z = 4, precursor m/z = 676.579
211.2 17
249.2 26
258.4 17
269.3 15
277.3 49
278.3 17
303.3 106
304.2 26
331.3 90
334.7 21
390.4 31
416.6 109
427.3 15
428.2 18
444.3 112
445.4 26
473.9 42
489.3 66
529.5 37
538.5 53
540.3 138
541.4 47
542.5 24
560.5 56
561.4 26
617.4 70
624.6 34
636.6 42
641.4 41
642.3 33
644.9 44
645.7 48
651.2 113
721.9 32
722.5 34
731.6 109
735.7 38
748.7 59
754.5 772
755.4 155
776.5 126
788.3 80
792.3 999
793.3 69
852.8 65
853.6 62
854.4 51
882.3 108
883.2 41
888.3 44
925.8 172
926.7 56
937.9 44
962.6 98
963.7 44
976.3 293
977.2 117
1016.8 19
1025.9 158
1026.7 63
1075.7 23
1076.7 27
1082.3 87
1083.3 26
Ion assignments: a2 (303.3) | b2 (331.3) | y7 2+ (416.6) | b3 (444.3) | b3 13C (445.4) | y5 (540.3) | y17 3+ (651.2) | y12 2+ (731.6) | y20 3+ (754.5) | y15 2+ (882.3) | y16 2+ (925.8) | y17 2+ (976.3) | y18 2+ (1025.9) | y19 2+ (1082.3)
Peptide call: (cam)-C(cam)ILPLVTSGDEEEEKDYKGPNPR
Match confidence: moderate
Neutral mass: 2702.287 Da

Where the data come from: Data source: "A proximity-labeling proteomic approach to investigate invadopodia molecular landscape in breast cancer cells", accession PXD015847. The biological material was derived from Homo sapiens. Sample conditions: strain: MDA-MB-231; material: cells; extract: avidin pulldown of biotinylated proteins. The digesting enzyme was trypsin. Tandem mass spectra were obtained on LTQ Orbitrap Velos. Low-resolution MS/MS; allow 0.5 m/z on fragment masses.